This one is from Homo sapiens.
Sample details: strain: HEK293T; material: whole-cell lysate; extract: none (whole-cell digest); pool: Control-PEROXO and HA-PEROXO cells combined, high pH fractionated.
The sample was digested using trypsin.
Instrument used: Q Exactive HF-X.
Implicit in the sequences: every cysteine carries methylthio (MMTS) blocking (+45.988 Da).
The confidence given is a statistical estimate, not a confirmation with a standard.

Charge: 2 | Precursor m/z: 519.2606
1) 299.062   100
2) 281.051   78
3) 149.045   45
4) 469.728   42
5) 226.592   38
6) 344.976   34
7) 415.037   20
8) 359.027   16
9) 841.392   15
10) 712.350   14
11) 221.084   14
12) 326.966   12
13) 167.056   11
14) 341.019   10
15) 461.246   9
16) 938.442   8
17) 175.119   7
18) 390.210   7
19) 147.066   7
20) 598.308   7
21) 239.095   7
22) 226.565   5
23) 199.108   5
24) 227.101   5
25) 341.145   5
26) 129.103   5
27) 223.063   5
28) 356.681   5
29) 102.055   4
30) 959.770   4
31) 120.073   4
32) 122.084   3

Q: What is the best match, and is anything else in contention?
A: VPENHAQSR [99%]

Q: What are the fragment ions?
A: 102.055 -> imm E; 175.119 -> y1; 341.145 -> internal PEN; 356.681 -> y6^2; 390.210 -> y3; 461.246 -> y4; 469.728 -> y8^2; 598.308 -> y5; 712.350 -> y6; 841.392 -> y7; 938.442 -> y8